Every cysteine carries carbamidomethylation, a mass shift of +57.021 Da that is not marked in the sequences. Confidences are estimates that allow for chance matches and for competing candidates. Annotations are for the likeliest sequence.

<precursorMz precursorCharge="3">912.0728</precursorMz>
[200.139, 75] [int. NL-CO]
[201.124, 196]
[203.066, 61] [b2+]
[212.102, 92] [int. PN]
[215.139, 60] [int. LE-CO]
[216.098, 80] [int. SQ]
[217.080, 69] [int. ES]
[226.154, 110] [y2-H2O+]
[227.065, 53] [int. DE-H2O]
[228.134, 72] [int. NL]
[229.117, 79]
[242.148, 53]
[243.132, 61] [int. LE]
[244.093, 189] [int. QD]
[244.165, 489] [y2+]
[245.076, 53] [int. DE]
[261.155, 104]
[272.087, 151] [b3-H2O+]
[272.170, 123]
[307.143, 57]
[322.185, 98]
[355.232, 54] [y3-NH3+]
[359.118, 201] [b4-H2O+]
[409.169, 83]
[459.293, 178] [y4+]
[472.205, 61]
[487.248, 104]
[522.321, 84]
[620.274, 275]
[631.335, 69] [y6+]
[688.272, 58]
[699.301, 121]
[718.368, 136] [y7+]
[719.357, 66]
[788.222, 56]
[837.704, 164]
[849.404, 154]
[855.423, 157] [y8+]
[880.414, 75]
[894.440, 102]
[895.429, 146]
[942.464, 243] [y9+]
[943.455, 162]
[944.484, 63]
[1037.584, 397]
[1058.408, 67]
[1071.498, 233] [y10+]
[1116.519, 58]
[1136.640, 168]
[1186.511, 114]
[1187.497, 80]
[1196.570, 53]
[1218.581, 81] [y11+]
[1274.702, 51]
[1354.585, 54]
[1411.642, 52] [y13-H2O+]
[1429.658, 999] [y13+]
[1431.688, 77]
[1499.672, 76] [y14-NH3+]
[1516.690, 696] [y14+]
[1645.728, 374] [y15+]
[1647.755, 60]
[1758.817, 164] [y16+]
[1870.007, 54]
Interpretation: DSSSQDENLLESPNFESHSGDSKPK 99%
Elemental formula: C112H172N32O48 | Share of listed intensity explained: 59% | Backbone bonds with an ion: 13 of 24 | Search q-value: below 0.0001 | Source protein: NADH dehydrogenase [ubiquinone] iron-sulfur protein 3, mitochondrial (A0A3Q0KJ51) | Species: Schistosoma mansoni | Neutral mass: 2733.197 Da | Stretches of unproven order: D1-S2, S3-L9, P13-N14, G20-D21, S22-K23, P24-K25

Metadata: Organism(s): Schistosoma mansoni. Experimental condition: material: male posterior third (back end); time: adult, 45 days after mouse infection; sex: male. enzyme=trypsin.